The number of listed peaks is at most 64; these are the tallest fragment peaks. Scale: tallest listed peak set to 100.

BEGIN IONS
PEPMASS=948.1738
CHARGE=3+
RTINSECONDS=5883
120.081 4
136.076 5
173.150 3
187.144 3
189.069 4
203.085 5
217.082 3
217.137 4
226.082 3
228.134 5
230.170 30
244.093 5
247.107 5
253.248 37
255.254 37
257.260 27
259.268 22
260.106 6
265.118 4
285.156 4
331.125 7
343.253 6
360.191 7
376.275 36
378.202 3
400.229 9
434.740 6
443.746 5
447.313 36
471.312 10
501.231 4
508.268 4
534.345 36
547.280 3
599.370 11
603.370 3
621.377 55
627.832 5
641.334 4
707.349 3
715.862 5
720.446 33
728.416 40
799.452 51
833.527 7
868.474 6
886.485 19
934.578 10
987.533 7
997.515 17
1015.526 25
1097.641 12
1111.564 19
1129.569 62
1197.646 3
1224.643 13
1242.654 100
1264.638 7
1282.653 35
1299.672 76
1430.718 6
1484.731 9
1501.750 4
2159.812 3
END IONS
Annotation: [(376.275, "y_1+"), (447.313, "y_2+"), (534.345, "y_3+"), (621.377, "y_4+"), (720.446, "y_5+"), (833.527, "y_6+"), (934.578, "y_7+"), (1097.641, "y_8+"), (343.253, "b_1+"), (471.312, "b_2+"), (599.370, "b_3+"), (728.416, "b_4+"), (799.452, "b_5+"), (886.485, "b_6+"), (1015.526, "b_7+"), (1129.569, "b_8+"), (1242.654, "b_9+"), (1299.672, "b_10+"), (1430.718, "b_11+"), (1501.750, "b_12+"), (603.370, "y_4-H2O+"), (868.474, "b_6-H2O+"), (997.515, "b_7-H2O+"), (1111.564, "b_8-H2O+"), (1224.643, "b_9-H2O+"), (1282.653, "b_10-NH3+"), (1484.731, "b_12-NH3+"), (987.533, "a_7+"), (189.069, "int(GM)"), (203.085, "int(MA)"), (217.082, "int(SE)"), (226.082, "int(EN-H2O)"), (228.134, "int(NL)"), (244.093, "int(EN)"), (247.107, "int(YT-H2O)"), (260.106, "int(GMA)"), (265.118, "int(YT)"), (285.156, "int(NLG)"), (331.125, "int(SEN)"), (360.191, "int(IYT-H2O)"), (378.202, "int(IYT)"), (136.076, "immonium Y"), (230.170, "cleaved tag")]
Putative IDs:
- (tmt)-LQQEASENLGMAMIYTLVSSAK(tmt), 0.99
Elemental formula: C118[13C]8H210N28[15N]2O39S2
Precursor error: -0.9 ppm
Share of listed intensity explained: 81%
Backbone bonds with an ion: 20 of 21
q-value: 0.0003
From protein: RWD domain-containing protein (KIW84_045942, A0A9D4XJW4)
Protein positions: 98-119
Precursor neutral mass: 2841.500 Da
Order not fixed by the main ion series: M13-I14

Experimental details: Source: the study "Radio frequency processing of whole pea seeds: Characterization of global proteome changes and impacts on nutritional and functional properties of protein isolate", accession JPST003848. The sample material stems from Lathyrus oleraceus subsp. oleraceus. The sample: material: seed protein isolate. The digesting enzyme was trypsin. Spectrometer: Q Exactive.